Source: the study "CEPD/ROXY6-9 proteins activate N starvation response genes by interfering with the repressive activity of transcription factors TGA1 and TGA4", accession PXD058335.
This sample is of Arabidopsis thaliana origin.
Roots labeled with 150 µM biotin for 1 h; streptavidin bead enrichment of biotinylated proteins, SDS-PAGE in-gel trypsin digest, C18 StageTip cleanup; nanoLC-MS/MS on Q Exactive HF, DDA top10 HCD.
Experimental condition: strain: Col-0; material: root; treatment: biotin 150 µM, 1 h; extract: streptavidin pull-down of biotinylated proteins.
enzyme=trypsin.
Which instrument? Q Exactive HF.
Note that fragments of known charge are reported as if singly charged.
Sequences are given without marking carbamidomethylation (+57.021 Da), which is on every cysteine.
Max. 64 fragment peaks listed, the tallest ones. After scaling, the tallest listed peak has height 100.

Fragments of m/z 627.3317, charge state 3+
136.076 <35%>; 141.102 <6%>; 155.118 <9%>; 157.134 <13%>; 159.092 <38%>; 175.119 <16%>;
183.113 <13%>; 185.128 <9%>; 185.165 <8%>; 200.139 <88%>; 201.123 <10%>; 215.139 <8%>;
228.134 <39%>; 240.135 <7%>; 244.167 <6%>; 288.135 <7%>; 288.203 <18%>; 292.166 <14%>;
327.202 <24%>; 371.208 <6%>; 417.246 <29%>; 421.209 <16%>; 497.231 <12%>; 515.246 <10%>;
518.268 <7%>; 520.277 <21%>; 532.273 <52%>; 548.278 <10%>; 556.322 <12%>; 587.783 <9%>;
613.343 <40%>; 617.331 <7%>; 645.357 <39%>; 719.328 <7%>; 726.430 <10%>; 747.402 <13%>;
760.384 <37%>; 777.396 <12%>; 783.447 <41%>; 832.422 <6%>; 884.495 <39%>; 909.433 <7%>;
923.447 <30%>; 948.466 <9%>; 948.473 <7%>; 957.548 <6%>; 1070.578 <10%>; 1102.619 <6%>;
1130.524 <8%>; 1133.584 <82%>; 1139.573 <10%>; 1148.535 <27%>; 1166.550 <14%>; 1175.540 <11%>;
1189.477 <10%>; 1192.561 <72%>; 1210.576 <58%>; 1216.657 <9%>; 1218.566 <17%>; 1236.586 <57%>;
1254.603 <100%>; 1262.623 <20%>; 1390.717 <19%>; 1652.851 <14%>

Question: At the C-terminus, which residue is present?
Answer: It is arginine (R).

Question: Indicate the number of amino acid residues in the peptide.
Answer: A total of 15 residues.

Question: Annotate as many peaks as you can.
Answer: 136.076 (Imm-Y), 175.119 (y1), 200.139 (a2), 228.134 (b2), 288.203 (y2), 292.166 (int. YK), 327.202 (b3), 417.246 (y3), 421.209 (int. YKE), 515.246 (y4-NH3), 520.277 (int. VYKE), 532.273 (y4), 645.357 (y5), 747.402 (b6), 760.384 (y6), 777.396 (y12++), 923.447 (y7), 957.548 (b8), 1133.584 (y9), 1262.623 (y10), 1390.717 (y11), 1652.851 (y13)

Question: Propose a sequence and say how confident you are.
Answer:
* NLVYKEPLYDIN(+0.98)ELR: near certain

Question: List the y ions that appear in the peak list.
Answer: y1, y2, y3, y4, y5, y6, y7, y9, y10, y11, y12 and y13.